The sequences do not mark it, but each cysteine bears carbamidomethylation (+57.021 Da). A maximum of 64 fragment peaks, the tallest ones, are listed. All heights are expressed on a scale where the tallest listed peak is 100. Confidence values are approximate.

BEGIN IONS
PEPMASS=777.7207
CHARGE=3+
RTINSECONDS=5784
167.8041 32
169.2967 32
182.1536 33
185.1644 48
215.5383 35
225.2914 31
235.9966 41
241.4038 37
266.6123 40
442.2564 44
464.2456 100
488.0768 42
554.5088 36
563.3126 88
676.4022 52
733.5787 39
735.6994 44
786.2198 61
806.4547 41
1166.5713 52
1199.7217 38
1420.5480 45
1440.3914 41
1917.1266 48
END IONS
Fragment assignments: 464.2456 y4, 563.3126 y5, 676.4022 y6, 1166.5713 y10, 185.1644 a2
Best candidate: LVGESGHVTGIDMTEELVTTSR
Estimated probability: 0.60
Other candidates: other (confidence 0.40)

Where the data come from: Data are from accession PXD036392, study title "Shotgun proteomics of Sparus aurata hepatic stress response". The sample was taken from Sparus aurata. Conditions of this sample: material: liver; trial: overcrowding; time: 54 days. Protease used: trypsin. Note that the instrument was Q Exactive.